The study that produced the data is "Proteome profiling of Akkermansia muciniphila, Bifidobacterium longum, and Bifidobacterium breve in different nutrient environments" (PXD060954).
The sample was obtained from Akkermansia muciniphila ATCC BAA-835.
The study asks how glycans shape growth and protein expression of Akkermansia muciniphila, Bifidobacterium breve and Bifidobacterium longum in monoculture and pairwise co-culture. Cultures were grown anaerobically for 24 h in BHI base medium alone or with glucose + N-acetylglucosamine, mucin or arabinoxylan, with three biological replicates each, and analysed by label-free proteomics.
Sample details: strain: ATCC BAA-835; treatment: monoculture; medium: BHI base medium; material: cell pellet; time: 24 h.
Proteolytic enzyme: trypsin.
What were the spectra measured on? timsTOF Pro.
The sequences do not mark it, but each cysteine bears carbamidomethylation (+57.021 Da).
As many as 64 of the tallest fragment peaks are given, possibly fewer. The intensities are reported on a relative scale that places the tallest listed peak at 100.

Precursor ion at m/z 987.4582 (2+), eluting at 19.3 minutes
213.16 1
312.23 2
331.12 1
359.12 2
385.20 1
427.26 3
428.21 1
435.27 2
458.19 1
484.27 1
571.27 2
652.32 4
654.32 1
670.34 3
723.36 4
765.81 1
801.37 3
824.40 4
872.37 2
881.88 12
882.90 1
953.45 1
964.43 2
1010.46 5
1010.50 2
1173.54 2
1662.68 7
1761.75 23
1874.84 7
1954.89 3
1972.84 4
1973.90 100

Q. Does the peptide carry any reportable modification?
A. Yes (deamidation on N4).

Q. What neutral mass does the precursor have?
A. A neutral mass of 1972.902 Da follows from (m/z − 1.00728) × 2.

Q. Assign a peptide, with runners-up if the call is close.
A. VLVN(+0.98)GGEMYGETAGCFIR (confidence 99%)

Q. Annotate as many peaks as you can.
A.
mz,ion
435.27,y3
652.32,y5
723.36,y6
824.40,y7
953.45,y8
1010.46,y9
1173.54,y10
1662.68,y15
1761.75,y16
1874.84,y17
213.16,b2
312.23,b3
427.26,b4
484.27,b5
670.34,b7
801.37,b8
964.43,b9
765.81,y14-NH3^2+
872.37,y16-H2O^2+
1973.90,precursor
385.20,internal LVN(+0.98)G